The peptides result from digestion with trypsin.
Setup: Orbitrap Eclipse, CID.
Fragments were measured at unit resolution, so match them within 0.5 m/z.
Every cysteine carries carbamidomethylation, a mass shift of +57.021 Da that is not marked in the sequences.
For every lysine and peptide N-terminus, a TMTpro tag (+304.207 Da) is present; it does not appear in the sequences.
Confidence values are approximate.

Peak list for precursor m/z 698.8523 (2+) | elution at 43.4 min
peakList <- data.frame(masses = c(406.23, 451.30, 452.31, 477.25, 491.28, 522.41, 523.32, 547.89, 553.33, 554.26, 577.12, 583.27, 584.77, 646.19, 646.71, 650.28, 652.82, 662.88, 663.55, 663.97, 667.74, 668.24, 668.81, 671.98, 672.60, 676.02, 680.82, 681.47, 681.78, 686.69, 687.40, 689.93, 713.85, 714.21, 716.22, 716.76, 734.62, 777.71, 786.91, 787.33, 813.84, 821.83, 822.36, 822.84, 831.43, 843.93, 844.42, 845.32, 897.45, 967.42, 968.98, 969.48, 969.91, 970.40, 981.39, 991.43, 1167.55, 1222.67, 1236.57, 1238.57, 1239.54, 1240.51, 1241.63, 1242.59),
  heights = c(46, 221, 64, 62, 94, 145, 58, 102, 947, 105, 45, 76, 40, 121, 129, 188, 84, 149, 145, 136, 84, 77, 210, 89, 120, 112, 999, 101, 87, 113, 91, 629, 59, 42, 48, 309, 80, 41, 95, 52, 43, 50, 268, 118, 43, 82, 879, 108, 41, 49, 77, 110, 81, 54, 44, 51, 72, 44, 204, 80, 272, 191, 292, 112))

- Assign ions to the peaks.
  553.33 → y5
668.24 → y6 +D
831.43 → y7 +Y
991.43 → y8 +C
406.23 → b1 +T
844.42 → b4 +CYD
981.39 → b5 +H
1222.67 → b8 +LAG
650.28 → y6-H2O
689.93 → precursor-H2O++
554.26 → y5 isotope
845.32 → b4 isotope

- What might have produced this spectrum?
  - TCYDHLAGR, probability 99%